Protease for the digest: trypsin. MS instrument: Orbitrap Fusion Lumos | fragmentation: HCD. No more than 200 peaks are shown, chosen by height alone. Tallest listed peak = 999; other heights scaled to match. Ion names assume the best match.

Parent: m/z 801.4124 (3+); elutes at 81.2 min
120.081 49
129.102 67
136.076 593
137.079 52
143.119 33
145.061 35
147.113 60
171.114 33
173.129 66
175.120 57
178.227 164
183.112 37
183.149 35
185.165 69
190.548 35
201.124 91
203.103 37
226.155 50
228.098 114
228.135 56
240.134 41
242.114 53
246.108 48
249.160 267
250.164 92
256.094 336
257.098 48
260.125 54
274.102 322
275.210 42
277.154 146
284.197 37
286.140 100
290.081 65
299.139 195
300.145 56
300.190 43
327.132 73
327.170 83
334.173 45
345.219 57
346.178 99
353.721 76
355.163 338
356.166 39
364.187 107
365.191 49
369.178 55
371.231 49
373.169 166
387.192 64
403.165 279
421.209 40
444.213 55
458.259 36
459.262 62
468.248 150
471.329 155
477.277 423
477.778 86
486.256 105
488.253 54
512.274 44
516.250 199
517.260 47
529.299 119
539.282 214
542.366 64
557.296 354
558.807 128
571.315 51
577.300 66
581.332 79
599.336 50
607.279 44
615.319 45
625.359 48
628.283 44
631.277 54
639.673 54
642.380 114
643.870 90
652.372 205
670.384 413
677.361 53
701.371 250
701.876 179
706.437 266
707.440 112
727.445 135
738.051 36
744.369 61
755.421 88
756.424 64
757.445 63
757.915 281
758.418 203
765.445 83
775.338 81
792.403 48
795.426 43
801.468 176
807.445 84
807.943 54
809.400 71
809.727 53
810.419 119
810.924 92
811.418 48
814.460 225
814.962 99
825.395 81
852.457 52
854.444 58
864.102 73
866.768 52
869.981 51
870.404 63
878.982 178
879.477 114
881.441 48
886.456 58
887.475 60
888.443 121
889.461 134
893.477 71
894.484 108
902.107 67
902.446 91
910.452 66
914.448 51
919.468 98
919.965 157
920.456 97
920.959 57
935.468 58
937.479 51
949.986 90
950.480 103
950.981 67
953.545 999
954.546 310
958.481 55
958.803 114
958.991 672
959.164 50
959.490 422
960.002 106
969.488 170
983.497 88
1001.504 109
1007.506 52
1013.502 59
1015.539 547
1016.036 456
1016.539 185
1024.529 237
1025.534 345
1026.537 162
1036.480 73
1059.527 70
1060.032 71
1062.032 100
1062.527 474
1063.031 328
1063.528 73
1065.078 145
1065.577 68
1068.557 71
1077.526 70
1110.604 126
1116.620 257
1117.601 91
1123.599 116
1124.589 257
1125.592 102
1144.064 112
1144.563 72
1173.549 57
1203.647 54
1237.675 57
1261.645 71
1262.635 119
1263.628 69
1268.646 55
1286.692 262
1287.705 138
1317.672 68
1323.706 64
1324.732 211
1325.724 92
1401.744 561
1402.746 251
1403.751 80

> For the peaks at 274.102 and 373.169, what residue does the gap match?
For a gap of 99.067, the match is valine (V), with residue mass 99.068.

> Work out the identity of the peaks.
m/z 147.113: y1
m/z 275.210: y2
m/z 471.329: y4
m/z 542.366: y5
m/z 727.445: y7
m/z 953.545: y9
m/z 477.277: y9 2+
m/z 1116.620: y10
m/z 558.807: y10 2+
m/z 1286.692: y12
m/z 643.870: y12 2+
m/z 1401.744: y13
m/z 701.371: y13 2+
m/z 757.915: y14 2+
m/z 814.460: y15 2+
m/z 878.982: y16 2+
m/z 958.991: y17 2+
m/z 1015.539: y18 2+
m/z 1065.078: y19 2+
m/z 274.102: b3
m/z 373.169: b4
m/z 486.256: b5
m/z 775.338: b7
m/z 1001.504: b9
m/z 1173.549: b11
m/z 129.102: y1-H2O
m/z 869.981: y16-H2O 2+
m/z 949.986: y17-H2O 2+
m/z 256.094: b3-H2O
m/z 355.163: b4-H2O
m/z 468.248: b5-H2O
m/z 628.283: b6-H2O
m/z 870.404: b8-H2O
m/z 983.497: b9-H2O
m/z 1268.646: b12-H2O
m/z 145.061: a2
m/z 246.108: a3
m/z 458.259: a5
m/z 795.426: precursor-H2O 3+
m/z 143.119: int(GL-CO)
m/z 171.114: int(GL)
m/z 173.129: int(TV-CO)
m/z 183.112: int(TV-H2O)
m/z 201.124: int(TV)
m/z 249.160: int(LY-CO)
m/z 277.154: int(LY)
m/z 286.140: int(IN(deam)G)
m/z 290.081: int(C(cam)E)
m/z 371.231: int(GTVL)
m/z 403.165: int(LC(cam)E)
m/z 516.250: int(LC(cam)EL)
m/z 136.076: imm(Y)
m/z 137.079: imm(Y) isotope
m/z 250.164: int(LY-CO) isotope
m/z 257.098: b3-H2O isotope
m/z 356.166: b4-H2O isotope
m/z 477.778: y9 2+ isotope
m/z 701.876: y13 2+ isotope
m/z 758.418: y14 2+ isotope
m/z 814.962: y15 2+ isotope
m/z 879.477: y16 2+ isotope
m/z 950.480: y17-H2O 2+ isotope
m/z 950.981: y17-H2O 2+ 2nd isotope
m/z 954.546: y9 isotope
m/z 959.490: y17 2+ isotope
m/z 1016.036: y18 2+ isotope
m/z 1016.539: y18 2+ 2nd isotope
m/z 1065.577: y19 2+ isotope
m/z 1287.705: y12 isotope
m/z 1402.746: y13 isotope
m/z 1403.751: y13 2nd isotope

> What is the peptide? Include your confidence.
DGTVLC(cam)ELIN(deam)GLYPEGQAPVKK (90%)

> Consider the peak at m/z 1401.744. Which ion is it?
What appears at m/z 1401.744 is y13, namely the last 13 residues (NGLYPEGQAPVKK), charge 1+.

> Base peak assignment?
m/z 953.545 is due to y9, that is, the last 9 residues (PEGQAPVKK), charge 1+.

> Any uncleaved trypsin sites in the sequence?
It contains 1, located after K21.

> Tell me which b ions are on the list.
b3, b4, b5, b7, b9 and b11.